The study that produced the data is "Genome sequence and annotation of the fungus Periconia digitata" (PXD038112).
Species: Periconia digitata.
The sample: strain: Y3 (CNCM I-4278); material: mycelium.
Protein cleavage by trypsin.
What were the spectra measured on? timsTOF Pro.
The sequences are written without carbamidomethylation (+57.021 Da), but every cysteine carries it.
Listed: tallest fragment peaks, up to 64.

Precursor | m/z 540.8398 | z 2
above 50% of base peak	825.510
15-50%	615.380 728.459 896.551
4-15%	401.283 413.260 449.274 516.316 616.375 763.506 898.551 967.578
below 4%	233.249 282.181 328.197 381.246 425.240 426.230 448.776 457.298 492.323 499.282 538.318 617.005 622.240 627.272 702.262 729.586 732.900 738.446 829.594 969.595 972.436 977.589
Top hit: LAAPIVDLLR
Estimated probability: 0.99
Mods: none | Calculated mass: 1079.6703 Da | Precursor error: -4.8 ppm | Explained intensity: 82% | Protein: Non-heme halogenase (PDIGIT_LOCUS13718, A0A9W4UPH7) | Organism: Periconia digitata | Precursor neutral mass: 1079.665 Da
Peak assignments: 825.510 [y_7]; 615.380 [y_5]; 896.551 [y_8]; 728.459 [y_6]; 516.316 [y_4]; 967.578 [y_9]; 413.260 [y_7++]; 401.283 [y_3]; 448.776 [y_8++]; 282.181 [int(API)]; 381.246 [int(APIV)]; 499.282 [y_4-NH3]; 538.318 [int(PIVDL)]